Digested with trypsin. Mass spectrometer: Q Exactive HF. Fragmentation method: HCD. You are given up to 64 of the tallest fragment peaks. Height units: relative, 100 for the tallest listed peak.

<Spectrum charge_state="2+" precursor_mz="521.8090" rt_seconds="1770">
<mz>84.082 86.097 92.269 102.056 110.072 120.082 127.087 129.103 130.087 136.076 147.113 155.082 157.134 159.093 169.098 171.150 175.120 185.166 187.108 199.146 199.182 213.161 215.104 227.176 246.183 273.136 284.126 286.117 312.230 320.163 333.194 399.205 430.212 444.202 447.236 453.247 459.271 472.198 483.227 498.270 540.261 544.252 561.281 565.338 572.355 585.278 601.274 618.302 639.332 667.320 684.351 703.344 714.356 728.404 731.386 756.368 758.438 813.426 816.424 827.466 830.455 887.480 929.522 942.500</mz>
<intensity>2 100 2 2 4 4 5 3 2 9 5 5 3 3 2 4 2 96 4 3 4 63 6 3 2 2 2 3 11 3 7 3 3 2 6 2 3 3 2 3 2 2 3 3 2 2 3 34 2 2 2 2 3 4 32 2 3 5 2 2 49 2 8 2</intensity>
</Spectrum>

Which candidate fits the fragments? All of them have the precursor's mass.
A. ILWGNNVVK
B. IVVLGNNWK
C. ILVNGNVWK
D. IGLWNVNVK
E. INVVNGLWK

B, i.e. IVVLGNNWK. Matched b and y ions stand at 5 for A, 10 for B, 5 for C, 3 for D and 3 for E.

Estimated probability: 0.99
Peak labels: L/I immonium (86.097); a(2) (185.166); b(2) (213.161); y(7) (830.455); y(5) (618.302); y(6) (731.386); b(3) (312.230); y(8) (929.522); y(2) (333.194); y(3) (447.236); y(7)-NH3 (813.426); y(1) (147.113); int. VV-CO (171.150); y(5)-NH3 (601.274); y(4) (561.281); int. VV (199.146); y(6)-NH3 (714.356); int. GNN (286.117); y(1)-H2O (129.103); y(3)-NH3 (430.212); W immonium (159.093); int. GNNW (472.198); y(1)-NH3 (130.087); y(4)-NH3 (544.252); K-NH3 immonium (84.082)
Further peaks fit a co-eluting peptide: VDVYGYVVK, charge 2, m/z 521.29; its peaks: b(2) (215.104); y(2) (246.183); y(5) (565.338); y(6) (728.404); y(7) (827.466); y(8) (942.500)